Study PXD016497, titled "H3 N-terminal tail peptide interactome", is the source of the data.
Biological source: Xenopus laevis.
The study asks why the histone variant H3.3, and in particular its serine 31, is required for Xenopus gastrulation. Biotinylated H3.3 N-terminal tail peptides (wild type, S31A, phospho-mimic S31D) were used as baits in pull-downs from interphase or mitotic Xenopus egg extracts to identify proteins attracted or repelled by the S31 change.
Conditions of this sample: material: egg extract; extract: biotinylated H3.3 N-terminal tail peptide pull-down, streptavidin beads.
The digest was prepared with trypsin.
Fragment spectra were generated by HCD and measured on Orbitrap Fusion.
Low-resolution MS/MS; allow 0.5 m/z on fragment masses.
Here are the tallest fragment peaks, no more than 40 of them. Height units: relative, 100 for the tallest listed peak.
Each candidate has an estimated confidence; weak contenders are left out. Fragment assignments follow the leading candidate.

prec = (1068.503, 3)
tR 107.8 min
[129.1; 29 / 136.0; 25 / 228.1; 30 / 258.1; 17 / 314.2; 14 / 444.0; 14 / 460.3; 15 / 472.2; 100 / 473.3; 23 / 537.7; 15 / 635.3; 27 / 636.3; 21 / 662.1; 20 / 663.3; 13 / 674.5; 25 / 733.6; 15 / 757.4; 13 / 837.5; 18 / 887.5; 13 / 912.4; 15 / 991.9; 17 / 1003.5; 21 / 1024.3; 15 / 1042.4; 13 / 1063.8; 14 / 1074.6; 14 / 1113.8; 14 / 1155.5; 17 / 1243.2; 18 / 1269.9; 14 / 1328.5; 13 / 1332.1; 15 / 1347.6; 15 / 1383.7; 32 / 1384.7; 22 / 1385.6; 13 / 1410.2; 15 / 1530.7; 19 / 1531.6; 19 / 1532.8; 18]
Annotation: y4 (472.2); y5 (635.3); y10 (1155.5); y13 (1383.7); y14 (1530.7); b10 (1003.5); b11 (1074.6); b14 (1347.6); b14^2+ (674.5); y1-H2O (129.1); y2-H2O (258.1); y7 or b17^2+ (837.5); Imm-Y (136.0); y4 M+1 (473.3); y13 M+1 (1384.7); y14 M+1 (1531.6)
Possible peptides: {"AYAGDIANQVASDAVQVFGGNGFNSDYPVEK": 0.90}
Cleavages seen: 8 of 30
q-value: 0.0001
Stretches of unproven order: A1-V10, S12-A14, V15-V17, G19-N21, G22-D26, P28-K31